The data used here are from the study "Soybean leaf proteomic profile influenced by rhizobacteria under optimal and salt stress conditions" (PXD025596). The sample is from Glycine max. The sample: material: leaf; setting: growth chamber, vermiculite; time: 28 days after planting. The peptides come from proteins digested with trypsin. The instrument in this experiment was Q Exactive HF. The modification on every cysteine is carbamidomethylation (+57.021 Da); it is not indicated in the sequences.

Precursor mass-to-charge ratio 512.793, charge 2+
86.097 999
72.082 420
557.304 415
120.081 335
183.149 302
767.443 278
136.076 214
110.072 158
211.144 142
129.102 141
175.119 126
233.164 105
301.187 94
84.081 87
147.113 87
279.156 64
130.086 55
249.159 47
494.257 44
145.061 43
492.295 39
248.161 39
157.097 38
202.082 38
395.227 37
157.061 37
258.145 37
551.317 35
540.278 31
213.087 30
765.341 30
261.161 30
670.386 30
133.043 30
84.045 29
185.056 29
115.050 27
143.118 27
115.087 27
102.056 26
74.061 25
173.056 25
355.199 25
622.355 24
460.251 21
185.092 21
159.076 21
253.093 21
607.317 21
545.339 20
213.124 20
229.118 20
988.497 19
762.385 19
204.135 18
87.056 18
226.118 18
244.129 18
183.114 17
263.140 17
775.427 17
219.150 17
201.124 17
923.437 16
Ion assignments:
175.12	y1 +R
460.25	y4 +GVE
557.30	y5 +P
279.16	y5^2
670.39	y6 +L
767.44	y7 +P
145.06	b2 +SG
258.15	b3 +L
355.20	b4 +P
622.36	b7 +LPG
540.28	y5-NH3
129.10	int. GV-CO
157.10	int. GV
183.15	int. LP-CO
201.12	int. VE-CO
211.14	int. LP
229.12	int. VE
72.08	Imm-V
84.05	Imm-E-H2O
86.10	Imm-L/I
102.06	Imm-E
Peptide: SGLPLPGVER
P(correct): 99%
Modified residues: none | Formula: C45H77N13O14 | Calculated monoisotopic mass: 1023.5713 Da | Intensity explained: 61% | Bonds covered: 7 of 9 | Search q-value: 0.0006 | Measured neutral mass: 1023.571 Da